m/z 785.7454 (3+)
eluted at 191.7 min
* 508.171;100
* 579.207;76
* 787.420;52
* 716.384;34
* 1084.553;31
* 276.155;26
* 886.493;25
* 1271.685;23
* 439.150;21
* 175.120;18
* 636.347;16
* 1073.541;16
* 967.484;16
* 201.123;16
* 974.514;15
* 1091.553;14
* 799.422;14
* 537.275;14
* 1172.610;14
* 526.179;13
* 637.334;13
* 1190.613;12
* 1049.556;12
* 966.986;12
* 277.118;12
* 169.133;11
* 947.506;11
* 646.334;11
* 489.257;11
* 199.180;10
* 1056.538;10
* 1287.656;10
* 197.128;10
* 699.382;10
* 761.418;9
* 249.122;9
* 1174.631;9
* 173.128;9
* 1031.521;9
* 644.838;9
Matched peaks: 1084.553 is b9, 1271.685 is y11, 175.120 is y1, 636.347 is y11++, 974.514 is y8, 799.422 is b6, 489.257 is b3, 1174.631 is y10
Plausible peptides:
* (cam)-RFQPVNVGEPSIDDTIEILR (confidence 0.30)
* something else (confidence 0.70)

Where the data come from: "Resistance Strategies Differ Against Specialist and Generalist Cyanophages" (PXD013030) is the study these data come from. Sample details: organism: Synechococcus; treatment: uninfected. Proteins were digested with trypsin. Run on Q Exactive, fragmented with HCD.